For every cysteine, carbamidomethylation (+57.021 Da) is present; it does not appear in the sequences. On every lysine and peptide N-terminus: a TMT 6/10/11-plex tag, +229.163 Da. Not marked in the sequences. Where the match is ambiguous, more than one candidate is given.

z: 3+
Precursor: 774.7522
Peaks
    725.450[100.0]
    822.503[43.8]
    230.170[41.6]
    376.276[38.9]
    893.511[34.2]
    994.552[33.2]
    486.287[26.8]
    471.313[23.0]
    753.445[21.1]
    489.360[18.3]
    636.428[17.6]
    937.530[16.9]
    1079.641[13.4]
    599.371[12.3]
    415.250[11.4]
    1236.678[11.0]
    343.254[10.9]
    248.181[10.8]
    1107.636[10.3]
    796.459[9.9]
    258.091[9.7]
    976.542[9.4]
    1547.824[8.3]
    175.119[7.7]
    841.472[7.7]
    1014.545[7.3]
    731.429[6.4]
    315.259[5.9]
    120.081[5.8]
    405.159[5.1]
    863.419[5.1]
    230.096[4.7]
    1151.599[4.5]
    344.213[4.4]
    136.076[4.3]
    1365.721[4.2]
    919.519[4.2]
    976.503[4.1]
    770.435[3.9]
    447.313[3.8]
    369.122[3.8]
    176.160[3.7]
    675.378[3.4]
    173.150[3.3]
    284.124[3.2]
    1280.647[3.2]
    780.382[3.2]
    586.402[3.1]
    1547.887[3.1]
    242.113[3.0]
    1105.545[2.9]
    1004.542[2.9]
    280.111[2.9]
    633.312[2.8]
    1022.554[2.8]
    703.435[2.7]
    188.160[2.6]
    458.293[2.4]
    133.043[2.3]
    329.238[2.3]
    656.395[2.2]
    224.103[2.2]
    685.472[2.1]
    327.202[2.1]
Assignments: 376.276 = y1; 489.360 = y2; 636.428 = y3; 796.459 = y4; 893.511 = y5; 1022.554 = y6; 1151.599 = y7; 344.213 = b1; 415.250 = b2; 486.287 = b3; 599.371 = b4; 1004.542 = y6-H2O; 753.445 = b6-CH4SO; 937.530 = b8-CH4SO; 994.552 = b9-CH4SO; 1107.636 = b10-CH4SO; 1236.678 = b11-CH4SO; 1365.721 = b12-CH4SO; 458.293 = a3; 224.103 = int PSG-H2O; 242.113 = int PSG; 405.159 = int PCF; 120.081 = imm. F; 133.043 = imm. C(cam); 230.170 = tag ion
Interpretation: NAAIM[Oxidation]APSGLEEPCFIK, 90%
Modified residues: oxidation on M5
Elemental formula: C97[13C]8H170N22[15N]2O30S2
Monoisotopic mass: 2321.2165 Da
Mass error: +7.9 ppm
Bonds covered: 11 of 16
Measured neutral mass: 2321.235 Da
Stretches of unproven order: M5-L10

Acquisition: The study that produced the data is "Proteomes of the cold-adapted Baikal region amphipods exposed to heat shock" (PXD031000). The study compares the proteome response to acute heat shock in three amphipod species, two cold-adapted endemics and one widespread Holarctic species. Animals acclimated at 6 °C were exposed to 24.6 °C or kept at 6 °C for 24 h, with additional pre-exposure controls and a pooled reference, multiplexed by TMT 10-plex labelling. Digestion protease: trypsin. The spectra were recorded on Q Exactive. Peaks come from MaxQuant's processed lists, in which most multiply charged fragments are given as 1+.